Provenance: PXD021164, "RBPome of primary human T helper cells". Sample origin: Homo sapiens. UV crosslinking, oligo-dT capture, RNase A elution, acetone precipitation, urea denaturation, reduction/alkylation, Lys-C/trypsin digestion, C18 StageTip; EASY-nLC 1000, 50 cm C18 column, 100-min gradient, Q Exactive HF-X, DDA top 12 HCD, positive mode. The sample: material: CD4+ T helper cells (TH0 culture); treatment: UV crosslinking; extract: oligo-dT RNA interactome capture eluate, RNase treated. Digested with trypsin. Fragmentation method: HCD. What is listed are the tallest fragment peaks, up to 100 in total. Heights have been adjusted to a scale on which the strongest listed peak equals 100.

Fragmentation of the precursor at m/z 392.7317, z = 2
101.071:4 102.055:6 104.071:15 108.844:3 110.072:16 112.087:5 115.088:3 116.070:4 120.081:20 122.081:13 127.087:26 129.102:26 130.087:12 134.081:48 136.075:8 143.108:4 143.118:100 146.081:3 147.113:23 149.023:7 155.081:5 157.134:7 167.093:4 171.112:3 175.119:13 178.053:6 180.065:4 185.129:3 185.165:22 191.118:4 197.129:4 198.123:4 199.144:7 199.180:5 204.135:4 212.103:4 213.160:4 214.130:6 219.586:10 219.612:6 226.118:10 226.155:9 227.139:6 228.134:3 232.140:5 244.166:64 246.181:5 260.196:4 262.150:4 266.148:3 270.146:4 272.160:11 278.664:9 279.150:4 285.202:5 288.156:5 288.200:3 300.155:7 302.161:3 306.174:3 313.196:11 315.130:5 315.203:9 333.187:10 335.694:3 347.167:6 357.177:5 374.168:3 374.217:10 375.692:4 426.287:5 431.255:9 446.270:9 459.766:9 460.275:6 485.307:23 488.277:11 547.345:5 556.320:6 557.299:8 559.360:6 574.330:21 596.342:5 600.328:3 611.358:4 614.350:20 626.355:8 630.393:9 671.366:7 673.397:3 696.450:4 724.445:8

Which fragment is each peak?
147.113 -> y1 +K, 244.166 -> y2 +P, 315.203 -> y3 +A, 485.307 -> y5 +GL, 614.350 -> y6 +E, 171.112 -> b1 +(+57.02)-I, 300.155 -> b2 +E, 357.177 -> b3 +G, 129.102 -> y1-H2O, 130.087 -> y1-NH3, 226.155 -> y2-H2O, 227.139 -> y2-NH3, 596.342 -> y6-H2O, 143.118 -> a1, 272.160 -> a2, 102.055 -> immonium E

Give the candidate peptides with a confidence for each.
(+57.02)-IEGLAPK
Confidence in the match: probable, 90%

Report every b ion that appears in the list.
b1, b2 and b3.

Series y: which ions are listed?
y1, y2, y3, y5 and y6.